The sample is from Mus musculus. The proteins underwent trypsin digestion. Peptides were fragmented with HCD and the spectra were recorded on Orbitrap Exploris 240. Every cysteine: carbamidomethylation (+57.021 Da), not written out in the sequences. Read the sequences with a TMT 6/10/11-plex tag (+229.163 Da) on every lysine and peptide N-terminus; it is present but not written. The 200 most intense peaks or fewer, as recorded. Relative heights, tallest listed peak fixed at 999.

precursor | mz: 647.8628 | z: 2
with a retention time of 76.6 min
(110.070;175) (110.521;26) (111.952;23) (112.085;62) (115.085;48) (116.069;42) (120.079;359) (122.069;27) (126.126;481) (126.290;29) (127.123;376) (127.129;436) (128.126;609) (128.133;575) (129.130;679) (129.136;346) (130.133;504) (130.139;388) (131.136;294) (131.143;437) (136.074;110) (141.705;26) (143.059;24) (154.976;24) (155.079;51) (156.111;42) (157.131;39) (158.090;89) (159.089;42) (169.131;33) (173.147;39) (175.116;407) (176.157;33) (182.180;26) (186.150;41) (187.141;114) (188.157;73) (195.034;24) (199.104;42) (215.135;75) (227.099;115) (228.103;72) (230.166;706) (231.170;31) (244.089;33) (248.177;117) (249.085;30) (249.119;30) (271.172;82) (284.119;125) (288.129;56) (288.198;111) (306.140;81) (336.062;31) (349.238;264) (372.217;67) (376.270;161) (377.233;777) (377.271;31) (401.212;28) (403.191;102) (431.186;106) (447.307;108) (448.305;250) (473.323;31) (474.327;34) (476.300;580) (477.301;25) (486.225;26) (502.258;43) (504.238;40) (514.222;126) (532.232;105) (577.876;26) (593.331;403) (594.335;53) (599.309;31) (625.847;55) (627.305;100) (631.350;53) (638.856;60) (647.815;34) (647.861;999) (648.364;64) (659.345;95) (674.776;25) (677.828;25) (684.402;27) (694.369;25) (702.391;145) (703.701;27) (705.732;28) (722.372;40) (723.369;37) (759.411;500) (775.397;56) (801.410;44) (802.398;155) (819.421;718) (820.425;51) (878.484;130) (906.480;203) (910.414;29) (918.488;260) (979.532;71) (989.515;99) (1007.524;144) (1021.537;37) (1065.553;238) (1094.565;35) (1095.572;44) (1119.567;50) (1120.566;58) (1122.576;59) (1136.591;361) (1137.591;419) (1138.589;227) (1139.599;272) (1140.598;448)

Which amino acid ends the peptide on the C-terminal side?
R, arginine.

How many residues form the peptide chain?
Residues: 9.

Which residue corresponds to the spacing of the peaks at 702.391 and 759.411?
The interval measures 57.020 and matches glycine (G), residue mass 57.021.

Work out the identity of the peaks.
112.085 = imm R-NH3, 120.079 = imm F, 126.126 = reporter, 127.123 = reporter, 127.129 = reporter, 128.126 = reporter, 128.133 = reporter, 129.130 = reporter, 129.136 = reporter, 130.133 = reporter, 130.139 = reporter, 131.136 = reporter, 131.143 = reporter, 158.090 = y1-NH3, 175.116 = y1, 187.141 = internal TI-CO, 199.104 = internal PE-CO, 215.135 = internal TI, 227.099 = internal PE, 230.166 = tag ion, 231.170 = tag ion 13C, 249.119 = internal FT, 271.172 = y2-NH3, 284.119 = internal PEG, 288.129 = internal GFT-H2O, 288.198 = y2, 306.140 = internal GFT, 349.238 = a1, 372.217 = y3-NH3, 377.233 = b1, 401.212 = y7-H2O^2, 431.186 = internal PEGF, 448.305 = a2, 476.300 = b2, 477.301 = b2 13C, 532.232 = internal PEGFT, 593.331 = y5, 594.335 = y5 13C, 638.856 = prec-H2O^2, 647.861 = prec^2, 648.364 = prec^2 13C, 702.391 = b4, 722.372 = y6, 723.369 = y6 13C, 759.411 = b5, 801.410 = y7-H2O, 802.398 = y7-NH3, 819.421 = y7, 820.425 = y7 13C, 878.484 = a6, 906.480 = b6, 918.488 = y8, 979.532 = a7, 989.515 = b7-H2O, 1007.524 = b7

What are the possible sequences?
#1 FVPEGFTIR, 0.99

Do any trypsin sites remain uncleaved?
Missed cleavages: none.